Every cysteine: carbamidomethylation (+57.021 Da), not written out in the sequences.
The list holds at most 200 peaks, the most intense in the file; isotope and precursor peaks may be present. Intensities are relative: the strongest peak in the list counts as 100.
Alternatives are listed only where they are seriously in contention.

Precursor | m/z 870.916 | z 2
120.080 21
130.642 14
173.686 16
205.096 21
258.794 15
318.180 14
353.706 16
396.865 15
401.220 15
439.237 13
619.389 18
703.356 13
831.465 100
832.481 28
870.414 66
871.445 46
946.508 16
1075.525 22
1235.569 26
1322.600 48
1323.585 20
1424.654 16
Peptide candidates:
  FGLTSCEDPDFAIIR - firm, 99%
Modified residues: only the fixed ones
Theoretical neutral mass: 1739.8189 Da
Matched intensity: 45%
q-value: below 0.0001
Species: Caenorhabditis elegans
Observed mass: 1739.817 Da
Explained peaks: y5 = 619.389 | y7 = 831.465 | y10 = 1235.569 | y11 = 1322.600 | b2 = 205.096 | b3 = 318.180 | b4-H2O = 401.220 | Imm-F = 120.080

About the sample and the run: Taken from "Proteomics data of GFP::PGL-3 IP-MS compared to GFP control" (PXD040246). Source organism: Caenorhabditis elegans. Recorded for this sample: material: embryos; treatment: heat stress (26 °C); extract: GFP-Trap immunoprecipitation. Protein cleavage by trypsin. Setup: Orbitrap Exploris 480, HCD.